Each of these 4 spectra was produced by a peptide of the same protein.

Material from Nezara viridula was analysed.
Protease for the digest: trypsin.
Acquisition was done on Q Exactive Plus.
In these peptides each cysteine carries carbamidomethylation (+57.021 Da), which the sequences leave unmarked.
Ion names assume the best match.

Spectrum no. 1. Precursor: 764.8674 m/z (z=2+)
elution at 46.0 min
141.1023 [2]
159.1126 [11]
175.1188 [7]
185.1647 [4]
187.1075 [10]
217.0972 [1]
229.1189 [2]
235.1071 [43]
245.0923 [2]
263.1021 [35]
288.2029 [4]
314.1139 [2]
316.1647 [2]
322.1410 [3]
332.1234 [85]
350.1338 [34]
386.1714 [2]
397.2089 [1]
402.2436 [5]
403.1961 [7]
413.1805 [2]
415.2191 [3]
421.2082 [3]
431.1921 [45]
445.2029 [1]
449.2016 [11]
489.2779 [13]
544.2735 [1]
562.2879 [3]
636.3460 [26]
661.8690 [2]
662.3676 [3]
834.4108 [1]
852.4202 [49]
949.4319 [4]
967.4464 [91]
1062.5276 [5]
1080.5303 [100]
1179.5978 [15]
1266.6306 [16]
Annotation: y(1) = 175.1188; y(2) = 288.2029; y(3) = 402.2436; y(4) = 489.2779; y(5) = 636.3460; y(7) = 852.4202; y(8) = 967.4464; y(9) = 1080.5303; y(10) = 1179.5978; y(11) = 1266.6306; b(2) = 263.1021; b(3) = 350.1338; b(4) = 449.2016; b(5) = 562.2879; y(7)-H2O = 834.4108; y(8)-H2O = 949.4319; y(9)-H2O = 1062.5276; b(2)-H2O = 245.0923; b(3)-H2O = 332.1234; b(4)-H2O = 431.1921; b(5)-H2O = 544.2735; a(2) = 235.1071; a(3) = 322.1410; a(4) = 421.2082; int(SV-CO) = 159.1126; int(SV) = 187.1075; int(ID) = 229.1189; int(SVID) = 415.2191
Call: DFSVIDSEFSNIR
Chance of being right: 99%
Other possibilities: none in contention

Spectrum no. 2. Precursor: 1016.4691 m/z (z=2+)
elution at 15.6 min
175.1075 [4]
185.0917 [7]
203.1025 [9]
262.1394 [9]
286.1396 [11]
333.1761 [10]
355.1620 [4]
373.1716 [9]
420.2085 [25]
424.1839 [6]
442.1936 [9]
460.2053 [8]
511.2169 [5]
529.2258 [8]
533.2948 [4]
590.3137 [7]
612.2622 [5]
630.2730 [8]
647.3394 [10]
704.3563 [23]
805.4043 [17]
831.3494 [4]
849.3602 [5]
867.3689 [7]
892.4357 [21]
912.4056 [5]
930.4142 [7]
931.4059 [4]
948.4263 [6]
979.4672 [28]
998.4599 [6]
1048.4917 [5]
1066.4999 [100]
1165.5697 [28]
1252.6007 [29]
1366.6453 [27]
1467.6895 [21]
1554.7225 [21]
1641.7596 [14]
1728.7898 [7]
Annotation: y(2) = 262.1394; y(3) = 333.1761; y(4) = 420.2085; y(5) = 533.2948; y(6) = 590.3137; y(7) = 647.3394; y(8) = 704.3563; y(9) = 805.4043; y(10) = 892.4357; y(11) = 979.4672; y(12) = 1066.4999; y(13) = 1165.5697; y(14) = 1252.6007; y(15) = 1366.6453; y(16) = 1467.6895; y(17) = 1554.7225; y(18) = 1641.7596; y(19) = 1728.7898; b(2) = 203.1025; b(9) = 867.3689; y(12)-H2O = 1048.4917; b(2)-H2O = 185.0917; b(3)-H2O = 286.1396; b(4)-H2O = 373.1716; b(5)-H2O = 460.2053; b(9)-H2O = 849.3602; b(10)-H2O = 948.4263; a(2) = 175.1075
Call: TTTSSSTNSVSSSTGGGLSADK
Chance of being right: 99%
Other possibilities: none in contention

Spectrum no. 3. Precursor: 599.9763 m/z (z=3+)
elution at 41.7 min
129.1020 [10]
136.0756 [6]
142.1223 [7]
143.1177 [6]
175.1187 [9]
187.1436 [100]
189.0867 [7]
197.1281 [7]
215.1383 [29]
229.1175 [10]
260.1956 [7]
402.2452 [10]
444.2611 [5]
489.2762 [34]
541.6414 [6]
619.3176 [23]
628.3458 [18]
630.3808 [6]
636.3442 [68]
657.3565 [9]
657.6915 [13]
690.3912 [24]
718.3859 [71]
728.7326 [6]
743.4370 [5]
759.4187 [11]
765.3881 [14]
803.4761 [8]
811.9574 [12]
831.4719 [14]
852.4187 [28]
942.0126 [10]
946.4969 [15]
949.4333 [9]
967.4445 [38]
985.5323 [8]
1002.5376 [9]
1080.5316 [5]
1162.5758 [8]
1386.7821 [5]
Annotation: y(1) = 175.1187; y(3) = 402.2452; y(4) = 489.2762; y(5) = 636.3442; y(6) = 765.3881; y(7) = 852.4187; y(8) = 967.4445; y(9) = 1080.5316; b(5) = 619.3176; b(6) = 718.3859; b(7) = 831.4719; b(8) = 946.4969; b(10) = 1162.5758; y(8)-H2O = 949.4333; a(6) = 690.3912; a(7) = 803.4761; int(ID) = 229.1175
Call: LRDFSVIDSEFSNIR
Chance of being right: 99%
Other possibilities: none in contention
Likely co-fragmented peptide: TLLTSPYHVTALVDKEEIQLK (4+), giving b(2) = 215.1383; y(2) = 260.1956; y(5) = 630.3808; y(6) = 759.4187; y(8) = 1002.5376; y(12) = 1386.7821

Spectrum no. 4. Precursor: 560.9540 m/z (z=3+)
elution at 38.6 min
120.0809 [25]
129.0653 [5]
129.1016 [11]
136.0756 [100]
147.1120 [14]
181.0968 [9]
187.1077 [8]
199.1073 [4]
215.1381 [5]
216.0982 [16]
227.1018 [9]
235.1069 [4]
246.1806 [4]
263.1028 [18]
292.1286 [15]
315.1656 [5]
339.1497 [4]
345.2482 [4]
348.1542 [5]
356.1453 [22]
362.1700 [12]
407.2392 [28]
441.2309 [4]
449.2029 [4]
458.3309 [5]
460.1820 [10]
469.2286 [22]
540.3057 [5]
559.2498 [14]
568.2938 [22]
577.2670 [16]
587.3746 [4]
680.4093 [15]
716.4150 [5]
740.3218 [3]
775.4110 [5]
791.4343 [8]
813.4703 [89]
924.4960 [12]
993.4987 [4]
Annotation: y(1) = 147.1120; y(2) = 246.1806; y(3) = 345.2482; y(4) = 458.3309; y(5) = 587.3746; y(6) = 716.4150; y(7) = 813.4703; y(7) 2+ = 407.2392; b(2) = 263.1028; b(3) = 362.1700; b(4) = 449.2029; b(5) = 577.2670; b(6) = 740.3218; y(1)-H2O = 129.1016; y(8)-NH3 = 924.4960; b(5)-H2O = 559.2498; a(2) = 235.1069; int(VS) = 187.1077; int(PE-CO) = 199.1073; int(SQ) = 216.0982; int(PE) = 227.1018; int(QY) = 292.1286; int(VSQ) = 315.1656; int(PEE) = 356.1453; int(PEEI) = 469.2286; int(PEEIV) = 568.2938; immonium F = 120.0809; immonium Y = 136.0756
Call: FDVSQYQPEEIVVK
Chance of being right: 99%
Other possibilities: none in contention

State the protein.
SHSP domain-containing protein (NEZAVI_LOCUS4664, A0A9P0EHG6).

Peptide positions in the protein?
LRDFSVIDSEFSNIR (14-28), DFSVIDSEFSNIR (16-28), TTTSSSTNSVSSSTGGGLSADK (59-80), FDVSQYQPEEIVVK (106-119).

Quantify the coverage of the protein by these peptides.
Coverage by residue: 51 of 190 (27%).